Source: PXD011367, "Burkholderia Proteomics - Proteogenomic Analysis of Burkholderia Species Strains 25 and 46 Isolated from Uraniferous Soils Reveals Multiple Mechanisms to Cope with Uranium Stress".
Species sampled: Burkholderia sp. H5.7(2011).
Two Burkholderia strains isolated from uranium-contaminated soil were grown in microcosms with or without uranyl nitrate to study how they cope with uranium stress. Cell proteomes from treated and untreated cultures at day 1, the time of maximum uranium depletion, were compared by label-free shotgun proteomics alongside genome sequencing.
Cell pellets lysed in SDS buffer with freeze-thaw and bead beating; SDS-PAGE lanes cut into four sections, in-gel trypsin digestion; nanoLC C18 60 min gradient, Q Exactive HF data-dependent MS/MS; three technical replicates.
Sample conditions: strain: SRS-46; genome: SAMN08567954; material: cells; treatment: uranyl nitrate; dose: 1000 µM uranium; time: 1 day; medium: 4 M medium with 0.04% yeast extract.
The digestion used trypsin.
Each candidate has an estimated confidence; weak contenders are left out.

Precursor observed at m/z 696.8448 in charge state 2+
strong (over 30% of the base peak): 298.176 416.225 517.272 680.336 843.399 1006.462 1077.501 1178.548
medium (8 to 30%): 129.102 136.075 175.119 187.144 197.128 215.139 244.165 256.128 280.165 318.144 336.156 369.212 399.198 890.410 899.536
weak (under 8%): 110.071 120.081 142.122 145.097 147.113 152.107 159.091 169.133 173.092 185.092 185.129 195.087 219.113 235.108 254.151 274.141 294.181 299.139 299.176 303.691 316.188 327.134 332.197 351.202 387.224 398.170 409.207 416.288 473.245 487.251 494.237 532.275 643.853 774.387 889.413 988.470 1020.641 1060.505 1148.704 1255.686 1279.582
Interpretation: LTTAYYYTPSGR, 99%
Elemental formula: C64H93N15O20
Calculated mass: 1391.6721 Da
Mass error: +2.1 ppm
Share of listed intensity explained: 79%
Cleavages seen: 8 of 11
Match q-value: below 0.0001
Peak assignments: 136.075 (Y immonium) | 145.097 (int. TA-CO) | 173.092 (int. TA) | 175.119 (y1) | 185.092 (int. PS) | 187.144 (a2) | 197.128 (b2-H2O) | 215.139 (b2) | 235.108 (int. AY) | 256.128 (int. TTA-H2O) | 274.141 (int. TTA) | 298.176 (b3-H2O) | 299.139 (int. YY-CO) | 316.188 (b3) | 318.144 (int. TAY-H2O) | 327.134 (int. YY) | 336.156 (int. TAY) | 369.212 (b4-H2O) | 387.224 (b4) | 398.170 (int. AYY) | 399.198 (y4-NH3) | 416.225 (y4) | 517.272 (y5) | 532.275 (b5-H2O) | 680.336 (y6) | 843.399 (y7) | 1006.462 (y8) | 1077.501 (y9) | 1178.548 (y10)